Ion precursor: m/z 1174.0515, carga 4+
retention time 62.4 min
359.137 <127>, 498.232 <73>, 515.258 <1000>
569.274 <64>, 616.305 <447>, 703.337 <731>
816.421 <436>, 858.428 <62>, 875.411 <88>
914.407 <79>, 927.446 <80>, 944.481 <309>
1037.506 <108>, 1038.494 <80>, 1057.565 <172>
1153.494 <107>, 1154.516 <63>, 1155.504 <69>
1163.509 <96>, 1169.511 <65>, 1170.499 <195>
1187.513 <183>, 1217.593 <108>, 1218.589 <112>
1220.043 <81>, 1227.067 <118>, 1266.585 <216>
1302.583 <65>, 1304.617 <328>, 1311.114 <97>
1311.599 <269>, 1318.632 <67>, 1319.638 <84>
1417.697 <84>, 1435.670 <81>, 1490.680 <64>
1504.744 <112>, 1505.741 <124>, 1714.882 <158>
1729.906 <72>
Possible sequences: {"EWGNKPSDC[Propionamide]VPYKDEELYDLPAPC[Carbamidomethyl]TPLSLSC[Carbamidomethyl]LQLSTPENR": "less likely"}
Fragment annotation:
359.137 <127> internal PC[Carbamidomethyl]T, 498.232 <73> y4-NH3, 515.258 <1000> y4
569.274 <64> internal PC[Carbamidomethyl]TPL, 616.305 <447> y5, 703.337 <731> y6
816.421 <436> y7, 858.428 <62> none, 875.411 <88> none
914.407 <79> b8, 927.446 <80> y8-NH3, 944.481 <309> y8
1037.506 <108> none, 1038.494 <80> none, 1057.565 <172> y9
1153.494 <107> none, 1154.516 <63> none, 1155.504 <69> none
1163.509 <96> none, 1169.511 <65> b10-H2O, 1170.499 <195> none
1187.513 <183> b10, 1217.593 <108> y10, 1218.589 <112> y10 isotope
1220.043 <81> none, 1227.067 <118> none, 1266.585 <216> none
1302.583 <65> b22-NH3++, 1304.617 <328> y11, 1311.114 <97> none
1311.599 <269> none, 1318.632 <67> none, 1319.638 <84> none
1417.697 <84> none, 1435.670 <81> none, 1490.680 <64> none
1504.744 <112> y13, 1505.741 <124> y13 isotope, 1714.882 <158> y15
1729.906 <72> none

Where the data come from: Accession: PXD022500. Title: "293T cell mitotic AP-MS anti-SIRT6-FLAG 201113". The biological material was derived from Homo sapiens. The digestion used trypsin. Instrument and fragmentation method: Q Exactive HF, HCD.